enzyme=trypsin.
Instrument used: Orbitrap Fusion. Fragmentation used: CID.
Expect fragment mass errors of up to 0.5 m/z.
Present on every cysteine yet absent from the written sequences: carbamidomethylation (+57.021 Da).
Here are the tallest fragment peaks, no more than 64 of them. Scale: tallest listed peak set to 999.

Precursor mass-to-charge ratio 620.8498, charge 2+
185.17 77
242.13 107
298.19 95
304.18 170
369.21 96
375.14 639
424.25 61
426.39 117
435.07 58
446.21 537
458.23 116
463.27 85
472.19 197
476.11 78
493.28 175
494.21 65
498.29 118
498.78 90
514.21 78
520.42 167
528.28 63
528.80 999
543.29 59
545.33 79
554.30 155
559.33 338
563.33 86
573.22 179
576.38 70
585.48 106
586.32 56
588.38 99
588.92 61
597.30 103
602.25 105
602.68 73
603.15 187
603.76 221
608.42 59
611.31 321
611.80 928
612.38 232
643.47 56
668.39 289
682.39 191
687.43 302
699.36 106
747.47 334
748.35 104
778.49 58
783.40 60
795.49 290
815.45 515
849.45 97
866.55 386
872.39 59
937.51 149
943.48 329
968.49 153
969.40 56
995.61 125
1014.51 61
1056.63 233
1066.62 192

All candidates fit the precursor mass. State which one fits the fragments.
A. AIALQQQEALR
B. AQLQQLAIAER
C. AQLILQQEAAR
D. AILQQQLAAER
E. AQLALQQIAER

D

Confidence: 0.99
Explained peaks:
528.80: y(9)++
611.80: precursor-H2O++
375.14: y(3)
446.21: y(4)
815.45: y(7)
866.55: b(8)
559.33: y(5)
943.48: y(8)
687.43: y(6)
795.49: b(7)
1056.63: y(9)
472.19: y(8)++
1066.62: b(10)
682.39: b(6)
304.18: y(2)
554.30: b(5)
937.51: b(9)
426.39: b(4)
585.48: y(10)++
849.45: b(8)-NH3
298.19: b(3)
185.17: b(2)
576.38: y(10)-H2O++
778.49: b(7)-NH3